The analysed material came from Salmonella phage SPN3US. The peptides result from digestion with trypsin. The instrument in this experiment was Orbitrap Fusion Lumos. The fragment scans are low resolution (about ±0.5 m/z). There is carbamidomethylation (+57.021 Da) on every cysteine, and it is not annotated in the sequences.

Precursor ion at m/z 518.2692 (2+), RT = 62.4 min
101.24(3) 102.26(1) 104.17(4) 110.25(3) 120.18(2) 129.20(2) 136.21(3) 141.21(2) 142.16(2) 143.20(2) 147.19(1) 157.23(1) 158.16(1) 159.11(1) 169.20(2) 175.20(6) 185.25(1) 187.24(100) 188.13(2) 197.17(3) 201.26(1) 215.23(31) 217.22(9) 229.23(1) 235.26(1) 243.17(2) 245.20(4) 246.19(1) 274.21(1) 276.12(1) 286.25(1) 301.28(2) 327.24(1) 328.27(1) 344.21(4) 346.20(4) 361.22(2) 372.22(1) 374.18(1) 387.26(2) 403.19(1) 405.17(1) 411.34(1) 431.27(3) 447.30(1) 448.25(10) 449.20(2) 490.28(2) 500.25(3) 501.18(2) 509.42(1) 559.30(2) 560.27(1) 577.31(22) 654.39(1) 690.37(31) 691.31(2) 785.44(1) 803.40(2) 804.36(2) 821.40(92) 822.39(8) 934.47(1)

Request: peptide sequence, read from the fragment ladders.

The precursor sits at m/z 518.2692 with charge 2+, so the neutral mass is 1034.524 Da.

The y ions, taken from the C-terminus, build up from water plus a proton (19.018):
y1 175.20: +156.18 = R
y2 361.22: +186.02 = W
y3 448.25: +87.03 = S
y4 577.31: +129.06 = E
y5 690.37: +113.06 = L/I
y6 821.40: +131.03 = M
MH+ exceeds the last y ion by 214.13, corresponding to possibly D + V, or L/I + T (order not shown)

b ladder (N-terminus first), start = proton (1.007):
b2 215.23: +214.22 = possibly D + V, or L/I + T (order not shown)
b3 346.20: +130.97 = M

So far the sequence reads <gap 214.22>MLESWR, with masses in place of the unread parts. Mass does not tell L from I, so L stands for either.

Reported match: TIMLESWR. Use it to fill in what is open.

TI weighs 214.132, for the gap of 214.22.
Peptide mass: 1034.522 Da (calculated).

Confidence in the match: firm
Matched peaks: y(1) = 175.20, y(2) = 361.22, y(3) = 448.25, y(4) = 577.31, y(5) = 690.37, y(6) = 821.40, b(2) = 215.23, b(3) = 346.20, y(2)-NH3 = 344.21, b(2)-H2O = 197.17, a(2) = 187.24, imm. M = 104.17, y(3) isotope = 449.20, y(5) isotope = 691.31, y(6) isotope = 822.39